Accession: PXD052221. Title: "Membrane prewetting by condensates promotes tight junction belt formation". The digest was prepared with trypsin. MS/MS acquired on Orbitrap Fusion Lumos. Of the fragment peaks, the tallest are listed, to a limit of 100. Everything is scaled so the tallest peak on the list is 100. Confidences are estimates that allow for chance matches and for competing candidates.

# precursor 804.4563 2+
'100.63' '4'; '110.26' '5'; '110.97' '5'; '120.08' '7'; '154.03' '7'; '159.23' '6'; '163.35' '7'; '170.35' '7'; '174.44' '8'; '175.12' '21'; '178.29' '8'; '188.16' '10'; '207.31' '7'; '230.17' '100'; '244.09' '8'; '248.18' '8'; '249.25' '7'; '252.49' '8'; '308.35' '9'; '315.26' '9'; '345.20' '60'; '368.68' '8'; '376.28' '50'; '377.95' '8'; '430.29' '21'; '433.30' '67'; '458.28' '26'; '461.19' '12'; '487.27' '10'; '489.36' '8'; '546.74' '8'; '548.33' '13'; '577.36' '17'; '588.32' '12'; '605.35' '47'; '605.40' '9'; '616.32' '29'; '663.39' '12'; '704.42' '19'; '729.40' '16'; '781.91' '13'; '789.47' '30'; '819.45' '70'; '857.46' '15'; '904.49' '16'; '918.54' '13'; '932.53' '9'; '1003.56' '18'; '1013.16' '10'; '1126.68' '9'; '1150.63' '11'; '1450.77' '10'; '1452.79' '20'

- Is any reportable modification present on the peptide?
  Affirmative: a TMT 6/10/11-plex tag on the N-terminus and a TMT 6/10/11-plex tag on K10.

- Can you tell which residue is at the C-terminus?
  The residue is lysine (K).

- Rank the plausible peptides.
  [TMT6plex]-DLFVDIQDGK[TMT6plex] (99%)

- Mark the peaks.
  y1	376.28
y2	433.30
y3	548.33
y5	789.47
y6	904.49
y7	1003.56
y8	1150.63
b1	345.20
b2	458.28
b3	605.35
b4	704.42
b5	819.45
b6	932.53
a2	430.29
a3	577.36
internal-QD	244.09
imm F	120.08
tag ion	230.17

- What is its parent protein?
  Calmin (CLMN, A0A8I3MP64), residues 73 to 82.